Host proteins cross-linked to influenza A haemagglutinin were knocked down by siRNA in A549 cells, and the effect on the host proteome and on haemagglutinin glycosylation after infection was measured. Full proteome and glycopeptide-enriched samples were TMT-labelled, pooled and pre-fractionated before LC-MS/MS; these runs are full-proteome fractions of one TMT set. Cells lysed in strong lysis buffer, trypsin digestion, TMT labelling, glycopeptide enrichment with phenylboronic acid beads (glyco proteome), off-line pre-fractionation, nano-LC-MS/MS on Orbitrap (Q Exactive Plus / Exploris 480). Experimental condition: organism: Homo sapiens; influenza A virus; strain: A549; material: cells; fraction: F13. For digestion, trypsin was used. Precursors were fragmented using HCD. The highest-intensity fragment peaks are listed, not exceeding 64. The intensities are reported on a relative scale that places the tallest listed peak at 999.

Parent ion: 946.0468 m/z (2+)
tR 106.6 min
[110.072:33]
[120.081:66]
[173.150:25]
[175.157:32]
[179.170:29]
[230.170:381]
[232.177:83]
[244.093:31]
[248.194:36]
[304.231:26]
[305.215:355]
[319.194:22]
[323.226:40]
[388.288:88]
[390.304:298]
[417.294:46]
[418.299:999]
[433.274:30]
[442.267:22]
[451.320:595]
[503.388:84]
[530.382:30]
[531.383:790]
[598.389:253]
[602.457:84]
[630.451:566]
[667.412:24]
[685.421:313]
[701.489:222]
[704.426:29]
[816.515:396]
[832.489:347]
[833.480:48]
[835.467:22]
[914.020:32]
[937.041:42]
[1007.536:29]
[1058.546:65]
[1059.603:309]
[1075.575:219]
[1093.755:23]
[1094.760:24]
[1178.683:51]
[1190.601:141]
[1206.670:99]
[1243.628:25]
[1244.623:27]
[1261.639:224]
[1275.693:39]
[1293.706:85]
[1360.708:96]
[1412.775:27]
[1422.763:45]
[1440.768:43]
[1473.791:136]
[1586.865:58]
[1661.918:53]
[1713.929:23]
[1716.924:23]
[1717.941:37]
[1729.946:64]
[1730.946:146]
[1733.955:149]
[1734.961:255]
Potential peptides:
  (+304.21)-LLVADQDFSFK(+304.21) (confidence 0.99)
Formula: C76[13C]14H141N15[15N]4O24; Intensity explained: 78%; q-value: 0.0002; Protein match: Oxidoreductase NAD-binding domain-containing protein 1 (OXNAD1, Q96HP4); Residues: 83-93; Species: Homo sapiens; Precursor neutral mass: 1890.079 Da; Residues whose order the peaks leave open: Q6-D7
Labelled peaks: imm. F (120.081) | DQ internal (244.093) | whole tag (305.215) | a1 (390.304) | b1 (418.299) | y1 (451.320) | a2 (503.388) | b2 (531.383) | y2 (598.389) | a3 (602.457) | b3 (630.451) | y3-H2O (667.412) | y3 (685.421) | b4 (701.489) | b5 (816.515) | y4 (832.489) | parent-H2O²⁺ (937.041) | y6-NH3 (1058.546) | b7 (1059.603) | y6 (1075.575) | y7 (1190.601) | b8 (1206.670) | y8-H2O (1243.628) | y8-NH3 (1244.623) | y8 (1261.639) | b9-H2O (1275.693) | b9 (1293.706) | y9 (1360.708) | a10 (1412.775) | b10-H2O (1422.763) | b10 (1440.768) | y10 (1473.791)